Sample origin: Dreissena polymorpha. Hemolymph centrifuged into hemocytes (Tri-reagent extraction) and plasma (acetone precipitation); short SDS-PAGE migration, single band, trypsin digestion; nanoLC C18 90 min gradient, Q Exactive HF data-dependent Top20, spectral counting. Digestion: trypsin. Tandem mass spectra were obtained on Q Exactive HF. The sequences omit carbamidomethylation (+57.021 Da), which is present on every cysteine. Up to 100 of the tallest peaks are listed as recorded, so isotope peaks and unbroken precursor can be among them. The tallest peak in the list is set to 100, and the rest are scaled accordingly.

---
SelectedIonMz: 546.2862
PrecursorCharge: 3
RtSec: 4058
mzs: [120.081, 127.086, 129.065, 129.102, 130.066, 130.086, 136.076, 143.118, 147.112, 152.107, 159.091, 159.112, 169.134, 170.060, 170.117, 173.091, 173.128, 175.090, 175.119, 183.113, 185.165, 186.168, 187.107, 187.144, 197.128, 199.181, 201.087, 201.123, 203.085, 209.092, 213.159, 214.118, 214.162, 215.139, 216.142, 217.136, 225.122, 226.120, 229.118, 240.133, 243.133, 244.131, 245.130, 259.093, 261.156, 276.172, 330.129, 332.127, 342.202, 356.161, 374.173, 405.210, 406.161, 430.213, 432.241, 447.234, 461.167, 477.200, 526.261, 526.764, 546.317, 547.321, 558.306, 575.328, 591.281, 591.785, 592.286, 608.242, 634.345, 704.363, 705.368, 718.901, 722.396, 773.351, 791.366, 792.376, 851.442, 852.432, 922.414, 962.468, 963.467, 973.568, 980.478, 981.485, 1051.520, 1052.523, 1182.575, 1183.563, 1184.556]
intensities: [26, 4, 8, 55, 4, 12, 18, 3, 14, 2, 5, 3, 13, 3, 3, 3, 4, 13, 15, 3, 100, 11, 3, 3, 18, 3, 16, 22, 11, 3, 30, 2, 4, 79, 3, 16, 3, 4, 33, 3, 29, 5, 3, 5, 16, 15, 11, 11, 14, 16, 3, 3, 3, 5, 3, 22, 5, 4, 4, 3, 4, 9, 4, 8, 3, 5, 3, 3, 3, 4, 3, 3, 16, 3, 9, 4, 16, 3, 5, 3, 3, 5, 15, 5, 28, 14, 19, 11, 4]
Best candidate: IVEIMAEEFKWNK - 0.99
Modifications: none | Monoisotopic mass: 1635.8331 Da | Error: +2.3 ppm | Matched intensity: 77% | Cleavages seen: 11 of 12 | From protein: Glycerol-3-phosphate dehydrogenase (DPMN_189351, A0A9D4DUQ8) | Position in protein: 574-586
Ion assignments: 185.165 a2, 215.139 internal EI-28, 129.102 y1-18, 229.118 internal VE, 213.159 b2, 243.133 internal EI, 1051.520 y8, 120.081 immonium F, 201.123 internal VE-28, 447.234 y3, 356.161 internal EIM-18, 851.442 y6, 217.136 internal IM-28, 722.396 y5, 261.156 y2, 201.087 internal AE, 980.478 y7, 276.172 internal FK, 1052.523 y8+i, 147.112 y1, 342.202 b3, 175.090 internal MA-28, 130.086 y1-17, 186.168 a2+i, 330.129 internal AEE, 332.127 internal MAE, 203.085 internal MA, 575.328 y4, 159.091 immonium W, 259.093 internal EE, 244.131 y2-17, 591.785 y9(2+), 461.167 internal MAEE, 981.485 y7+i, 477.200 internal AEEF, 558.306 y4-17, 526.261 y8(2+), 214.162 b2+i, 245.130 internal IM, 374.173 internal EIM, 225.122 internal EI-18, 962.468 y7-18, 216.142 internal EI-28+i, 963.467 y7-18+i, 526.764 y8(2+)+i, 592.286 y9(2+)+i, 173.091 internal AE-28, 405.210 internal EFK, 406.161 internal EEF